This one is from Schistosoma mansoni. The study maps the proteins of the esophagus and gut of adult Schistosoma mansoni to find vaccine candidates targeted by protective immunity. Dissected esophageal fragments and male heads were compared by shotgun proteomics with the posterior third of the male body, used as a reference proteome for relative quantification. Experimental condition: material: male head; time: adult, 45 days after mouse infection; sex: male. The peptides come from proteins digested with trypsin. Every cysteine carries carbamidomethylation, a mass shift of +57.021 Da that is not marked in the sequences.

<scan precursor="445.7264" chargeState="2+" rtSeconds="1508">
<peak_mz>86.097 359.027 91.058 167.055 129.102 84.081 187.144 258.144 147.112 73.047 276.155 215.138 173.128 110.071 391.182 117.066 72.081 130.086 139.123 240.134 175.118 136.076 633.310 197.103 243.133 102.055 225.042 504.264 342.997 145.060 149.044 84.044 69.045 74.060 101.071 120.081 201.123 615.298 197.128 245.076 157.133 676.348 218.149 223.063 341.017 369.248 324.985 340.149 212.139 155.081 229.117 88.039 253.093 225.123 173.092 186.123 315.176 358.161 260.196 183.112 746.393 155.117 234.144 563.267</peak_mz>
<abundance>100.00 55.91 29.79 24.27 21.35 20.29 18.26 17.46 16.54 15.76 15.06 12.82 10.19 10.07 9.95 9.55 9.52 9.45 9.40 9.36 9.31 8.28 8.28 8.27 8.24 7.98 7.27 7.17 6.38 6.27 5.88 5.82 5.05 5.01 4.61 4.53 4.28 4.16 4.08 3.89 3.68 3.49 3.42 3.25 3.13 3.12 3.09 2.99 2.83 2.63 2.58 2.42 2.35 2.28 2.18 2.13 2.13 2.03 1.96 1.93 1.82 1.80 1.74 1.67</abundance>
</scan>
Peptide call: GSLEIDEK
Match confidence: 99%
Alternative assignments: n/a
Calculated monoisotopic mass: 889.4393 Da
Precursor mass error: -1.2 ppm
Matched intensity: 46%
Source protein: Phosphatidylinositol transfer protein (A0A3Q0KMP2)
Organism: Schistosoma mansoni
Order not shown by the fragments: G1-S2
Fragment ions: 147.112 y1 +K, 276.155 y2 +E, 391.182 y3 +D, 504.264 y4 +I, 633.310 y5 +E, 746.393 y6 +L, 145.060 b2 +GS, 258.144 b3 +L, 615.298 b6 +EID, 129.102 y1-H2O, 130.086 y1-NH3, 240.134 b3-H2O, 117.066 a2, 340.149 internal EID-H2O, 358.161 internal EID, 84.044 imm. E-H2O, 84.081 imm. K-NH3, 86.097 imm. L/I, 88.039 imm. D, 102.055 imm. E